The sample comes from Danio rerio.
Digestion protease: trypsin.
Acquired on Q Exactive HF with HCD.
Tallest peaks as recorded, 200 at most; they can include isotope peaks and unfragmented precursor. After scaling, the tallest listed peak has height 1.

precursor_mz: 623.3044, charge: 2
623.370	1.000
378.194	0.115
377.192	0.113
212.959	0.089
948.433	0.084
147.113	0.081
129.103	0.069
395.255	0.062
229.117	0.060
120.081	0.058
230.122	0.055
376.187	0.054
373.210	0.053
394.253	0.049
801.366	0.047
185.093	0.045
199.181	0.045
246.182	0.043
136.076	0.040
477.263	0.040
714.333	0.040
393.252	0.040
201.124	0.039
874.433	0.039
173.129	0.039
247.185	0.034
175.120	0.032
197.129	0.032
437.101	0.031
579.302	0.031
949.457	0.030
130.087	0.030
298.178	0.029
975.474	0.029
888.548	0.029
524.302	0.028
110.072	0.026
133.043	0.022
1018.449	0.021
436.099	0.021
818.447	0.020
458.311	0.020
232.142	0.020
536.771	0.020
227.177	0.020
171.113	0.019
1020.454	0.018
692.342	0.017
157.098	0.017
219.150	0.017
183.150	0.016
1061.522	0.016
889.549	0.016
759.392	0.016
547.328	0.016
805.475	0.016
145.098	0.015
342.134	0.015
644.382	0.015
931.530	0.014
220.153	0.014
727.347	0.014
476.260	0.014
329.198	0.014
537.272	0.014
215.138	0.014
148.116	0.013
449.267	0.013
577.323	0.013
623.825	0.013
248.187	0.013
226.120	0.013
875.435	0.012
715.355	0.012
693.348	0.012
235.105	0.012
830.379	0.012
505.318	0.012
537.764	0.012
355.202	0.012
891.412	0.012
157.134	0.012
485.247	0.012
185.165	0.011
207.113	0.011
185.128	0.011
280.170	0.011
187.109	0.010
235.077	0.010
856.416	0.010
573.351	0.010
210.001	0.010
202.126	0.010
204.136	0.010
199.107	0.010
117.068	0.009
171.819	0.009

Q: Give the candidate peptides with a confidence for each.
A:
* SPIFSPEDPEK (prob. 0.99)

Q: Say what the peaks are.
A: imm. F = 120.081; y1-H2O+ = 129.103; y1-NH3+ = 130.087; y1+ = 147.113; y1+ isotope = 148.116; a2+ = 157.098; b2+ = 185.093; b3-H2O+ = 280.170; b3+ = 298.178; internal PED = 342.134; y3-H2O+ = 355.202; y3+ = 373.210; y6+ = 714.333; y7+ = 801.366; y8+ = 948.433; y9+ = 1061.522

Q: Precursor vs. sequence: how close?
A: Calculated m/z 623.3035 implies an error of +1.4 ppm.

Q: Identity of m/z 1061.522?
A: mz=1061.522; ion=y9+; description=the last 9 residues (IFSPEDPEK), charge 1+

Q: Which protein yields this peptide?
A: Uncharacterized protein isoform X1 (zgc:174863, A0A0R4IAN7), residues 228 to 238.

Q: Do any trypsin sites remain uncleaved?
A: Count: 0.